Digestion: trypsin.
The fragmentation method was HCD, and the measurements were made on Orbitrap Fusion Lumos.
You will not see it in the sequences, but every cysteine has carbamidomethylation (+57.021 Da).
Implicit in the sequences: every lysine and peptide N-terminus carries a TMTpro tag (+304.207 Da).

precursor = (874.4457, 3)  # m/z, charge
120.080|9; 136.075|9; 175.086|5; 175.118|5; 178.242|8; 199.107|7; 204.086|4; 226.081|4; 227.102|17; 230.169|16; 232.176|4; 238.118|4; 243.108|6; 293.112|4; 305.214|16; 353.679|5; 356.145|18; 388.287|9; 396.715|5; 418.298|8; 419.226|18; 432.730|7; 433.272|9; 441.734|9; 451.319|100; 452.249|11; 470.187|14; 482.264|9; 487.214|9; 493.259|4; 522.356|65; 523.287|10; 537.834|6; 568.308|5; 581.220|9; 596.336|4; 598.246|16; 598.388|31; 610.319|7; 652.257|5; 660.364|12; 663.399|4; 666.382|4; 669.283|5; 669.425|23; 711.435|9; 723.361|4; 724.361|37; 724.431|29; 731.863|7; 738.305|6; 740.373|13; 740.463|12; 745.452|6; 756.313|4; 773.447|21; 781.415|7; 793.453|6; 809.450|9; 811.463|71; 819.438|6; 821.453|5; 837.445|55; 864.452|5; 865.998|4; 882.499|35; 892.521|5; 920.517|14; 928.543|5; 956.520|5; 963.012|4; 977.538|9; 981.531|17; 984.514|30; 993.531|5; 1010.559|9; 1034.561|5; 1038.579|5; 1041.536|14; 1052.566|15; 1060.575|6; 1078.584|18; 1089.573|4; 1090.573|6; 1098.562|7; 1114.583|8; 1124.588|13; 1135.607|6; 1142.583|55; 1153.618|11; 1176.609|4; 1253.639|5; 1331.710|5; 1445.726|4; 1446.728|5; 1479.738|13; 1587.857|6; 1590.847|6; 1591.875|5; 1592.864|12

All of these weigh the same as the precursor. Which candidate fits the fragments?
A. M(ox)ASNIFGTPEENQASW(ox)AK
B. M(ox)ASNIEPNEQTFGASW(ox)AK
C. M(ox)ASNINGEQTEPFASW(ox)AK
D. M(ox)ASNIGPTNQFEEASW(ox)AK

A fits best.

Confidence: highly likely
Labelled peaks: imm. F 120.080, internal TP 199.107, internal PE 227.102, internal NQ 243.108, intact tag 305.214, internal PEE 356.145, internal IFGT 419.226, y1 451.319, b1 452.249, internal PEEN 470.187, y2 522.356, b2 523.287, internal PEENQ 598.246, b3 610.319, b4-CH4SO 660.364, internal PEENQA 669.283, b4 724.361, y3 724.431, y10-NH3(2+) 731.863, y10(2+) 740.373, b5-CH4SO 773.447, y4-H2O 793.453, a5 809.450, y4 811.463, b5-H2O 819.438, b5 837.445, y5 882.499, b6-CH4SO 920.517, a6 956.520, b7-CH4SO 977.538, b6 984.514, y6-NH3 993.531, y6 1010.559, b7 1041.536, b8-CH4SO 1078.584, a8 1114.583, b8 1142.583, y8 1253.639, y10 1479.738